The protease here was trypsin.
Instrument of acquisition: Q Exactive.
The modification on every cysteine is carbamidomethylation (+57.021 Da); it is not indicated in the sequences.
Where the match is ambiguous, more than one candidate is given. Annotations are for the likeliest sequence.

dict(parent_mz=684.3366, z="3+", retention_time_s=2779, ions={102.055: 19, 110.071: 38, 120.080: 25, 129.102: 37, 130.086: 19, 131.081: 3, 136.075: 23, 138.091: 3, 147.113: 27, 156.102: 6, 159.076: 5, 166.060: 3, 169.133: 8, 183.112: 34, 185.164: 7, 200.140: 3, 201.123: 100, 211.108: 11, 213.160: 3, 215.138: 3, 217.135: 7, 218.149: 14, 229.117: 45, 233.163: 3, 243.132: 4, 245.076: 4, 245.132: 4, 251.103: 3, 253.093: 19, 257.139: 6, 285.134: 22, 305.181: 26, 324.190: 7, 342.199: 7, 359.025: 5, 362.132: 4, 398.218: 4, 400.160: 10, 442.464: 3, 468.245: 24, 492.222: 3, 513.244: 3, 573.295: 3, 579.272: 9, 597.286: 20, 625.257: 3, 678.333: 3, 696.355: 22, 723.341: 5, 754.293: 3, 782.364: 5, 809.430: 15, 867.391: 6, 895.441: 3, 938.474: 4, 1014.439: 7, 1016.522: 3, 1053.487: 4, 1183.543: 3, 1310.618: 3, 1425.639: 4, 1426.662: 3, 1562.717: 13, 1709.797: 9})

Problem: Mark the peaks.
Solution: 147.11 y1 +K, 218.15 y2 +A, 305.18 y3 +S, 468.25 y4 +Y, 597.29 y5 +E, 696.36 y6 +V, 938.47 y8 +EL, 1562.72 y13, 1709.80 y14 +F, 229.12 b2 +EV, 342.20 b3 +I, 129.10 y1-H2O, 130.09 y1-NH3, 200.14 y2-H2O, 579.27 y5-H2O, 211.11 b2-H2O, 324.19 b3-H2O, 723.34 b6-H2O, 102.06 a1, 201.12 a2, 131.08 int SA-CO, 159.08 int SA, 185.16 int VI-CO, 213.16 int VI, 215.14 int EL-CO, 243.13 int EL, 245.08 int ED, 251.10 int YS, 253.09 int HD, 257.14 int FH-CO, 285.13 int FH, 398.22 int IFH, 400.16 int FHD, 513.24 int IFHD, 110.07 imm(H), 120.08 imm(F), 136.08 imm(Y)

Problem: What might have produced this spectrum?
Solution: {"EVIFHDKEDELVEYSAK": "near certain"}

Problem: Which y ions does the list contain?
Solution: y1, y2, y3, y4, y5, y6, y8, y13 and y14.

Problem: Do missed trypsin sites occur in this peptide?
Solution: Missed sites: 1, after K7.

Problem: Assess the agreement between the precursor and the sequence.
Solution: The deviation from the calculated m/z of 684.3371 is -0.7 ppm.

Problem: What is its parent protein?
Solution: Isoleucine--tRNA ligase (ileS, A0AA87NP28, Treponema medium), residues 913 to 929.